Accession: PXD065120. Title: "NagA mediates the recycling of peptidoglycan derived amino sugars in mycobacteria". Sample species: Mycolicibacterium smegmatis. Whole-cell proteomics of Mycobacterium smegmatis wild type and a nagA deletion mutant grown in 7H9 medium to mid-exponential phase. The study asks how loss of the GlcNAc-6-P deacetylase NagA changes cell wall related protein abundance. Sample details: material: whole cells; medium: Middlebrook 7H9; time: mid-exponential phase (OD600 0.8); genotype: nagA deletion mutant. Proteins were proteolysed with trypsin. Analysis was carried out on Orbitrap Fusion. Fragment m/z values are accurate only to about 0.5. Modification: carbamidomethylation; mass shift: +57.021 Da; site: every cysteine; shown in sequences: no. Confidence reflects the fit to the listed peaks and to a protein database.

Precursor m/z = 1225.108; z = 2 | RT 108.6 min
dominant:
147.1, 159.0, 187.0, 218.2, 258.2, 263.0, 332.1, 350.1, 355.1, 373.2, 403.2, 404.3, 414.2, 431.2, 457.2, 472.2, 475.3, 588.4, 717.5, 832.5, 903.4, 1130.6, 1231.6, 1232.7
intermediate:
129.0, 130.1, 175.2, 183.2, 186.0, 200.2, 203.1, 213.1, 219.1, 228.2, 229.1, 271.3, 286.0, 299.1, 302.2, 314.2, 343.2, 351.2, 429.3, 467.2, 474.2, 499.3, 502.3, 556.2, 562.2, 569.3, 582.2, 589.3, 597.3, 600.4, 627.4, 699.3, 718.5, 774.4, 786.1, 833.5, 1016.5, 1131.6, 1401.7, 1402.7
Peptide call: FDSVAGGLDADGLTNLADELASVAK 99%
Matched intensity: 50% | Protein match: ATP synthase subunit b-delta (atpFH, A0R203) | Location: 187-211 | Precursor neutral mass: 2448.201 Da
Fragment assignments:
y1 147.1
y2 218.2
y4 404.3
y5 475.3
y6 588.4
y7 717.5
y8 832.5
y9 903.4
y10 1016.5
y11 1130.6
y12 1231.6
y14 1401.7
b2 263.0
b3 350.1
y1-H2O 129.0
y2-H2O 200.2
y3-H2O 299.1
b3-H2O 332.1
b4-H2O 431.2
b5-H2O 502.3
b3 M+1 351.2
y7 M+1 718.5
y11 M+1 1131.6
y14 M+1 1402.7